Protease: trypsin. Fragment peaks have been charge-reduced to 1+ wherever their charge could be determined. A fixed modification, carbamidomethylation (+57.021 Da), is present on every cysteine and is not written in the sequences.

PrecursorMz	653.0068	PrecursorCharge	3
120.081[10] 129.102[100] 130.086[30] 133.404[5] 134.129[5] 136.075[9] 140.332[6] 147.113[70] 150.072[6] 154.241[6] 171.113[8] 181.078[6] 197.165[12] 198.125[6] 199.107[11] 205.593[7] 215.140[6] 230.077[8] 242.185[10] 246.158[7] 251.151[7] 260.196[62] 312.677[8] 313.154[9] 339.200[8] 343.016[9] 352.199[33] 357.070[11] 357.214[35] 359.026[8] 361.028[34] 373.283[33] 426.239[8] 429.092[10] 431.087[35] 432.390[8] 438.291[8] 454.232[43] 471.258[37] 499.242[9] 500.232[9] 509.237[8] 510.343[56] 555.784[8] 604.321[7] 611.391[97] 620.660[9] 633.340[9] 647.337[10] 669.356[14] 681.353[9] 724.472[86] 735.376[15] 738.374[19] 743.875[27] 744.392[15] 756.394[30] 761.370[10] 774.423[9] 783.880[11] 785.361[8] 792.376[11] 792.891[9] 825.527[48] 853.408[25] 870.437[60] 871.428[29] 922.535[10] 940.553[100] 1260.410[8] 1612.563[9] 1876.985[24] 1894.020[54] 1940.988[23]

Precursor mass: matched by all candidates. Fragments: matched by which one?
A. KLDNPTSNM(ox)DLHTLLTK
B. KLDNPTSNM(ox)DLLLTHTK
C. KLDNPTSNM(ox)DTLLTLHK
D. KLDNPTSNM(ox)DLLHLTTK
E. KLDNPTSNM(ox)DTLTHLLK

KLDNPTSNM(ox)DTLTHLLK, choice E.

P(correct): 99%
Fragment annotation: y1-H2O = 129.10, y1-NH3 = 130.09, y1 = 147.11, int. PT-CO = 171.11, int. PT = 199.11, int. TL = 215.14, int. DN = 230.08, b2 = 242.19, int. HL = 251.15, y2 = 260.20, b3-H2O = 339.20, int. LTH = 352.20, b3 = 357.21, y3 = 373.28, b4-NH3 = 454.23, b4 = 471.26, b9-H2O 2+ = 500.23, b9 2+ = 509.24, y4 = 510.34, y5 = 611.39, prec-NH3 3+ = 647.34, b6 = 669.36, y6 = 724.47, y13-NH3 2+ = 735.38, b7-H2O = 738.37, y13 2+ = 743.88, b7 = 756.39, b14-H2O 2+ = 783.88, y14-NH3 2+ = 792.38, y7 = 825.53, b8-NH3 = 853.41, b8 = 870.44, y8-H2O = 922.54, y8 = 940.55